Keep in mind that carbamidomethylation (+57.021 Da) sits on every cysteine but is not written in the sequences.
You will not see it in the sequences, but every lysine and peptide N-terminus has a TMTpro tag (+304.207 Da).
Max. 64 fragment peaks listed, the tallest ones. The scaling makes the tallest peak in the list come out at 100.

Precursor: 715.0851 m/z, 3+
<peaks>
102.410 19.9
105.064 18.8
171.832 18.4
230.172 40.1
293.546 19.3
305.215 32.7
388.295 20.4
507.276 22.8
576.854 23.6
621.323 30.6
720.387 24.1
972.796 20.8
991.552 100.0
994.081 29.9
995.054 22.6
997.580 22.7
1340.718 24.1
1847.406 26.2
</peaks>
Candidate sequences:
1. SDGGVKPQSNNK (prob. 90%)
Modified residues: only the fixed ones
Monoisotopic mass: 2142.2215 Da
Precursor error: +5.6 ppm
Bond coverage: 4 of 11
Protein's organism: Mus musculus
Order not fixed by the main ion series: S1-D2, P7-K12
What each peak is: cleaved tag 305.215 | b2 507.276 | b6 2+ 576.854 | b4 621.323 | b5 720.387 | y6 991.552

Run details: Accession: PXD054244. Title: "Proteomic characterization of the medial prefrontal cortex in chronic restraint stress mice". The sample is from Mus musculus. Recorded for this sample: material: medial prefrontal cortex. The proteins were cleaved with trypsin. The data come from Orbitrap Fusion Lumos.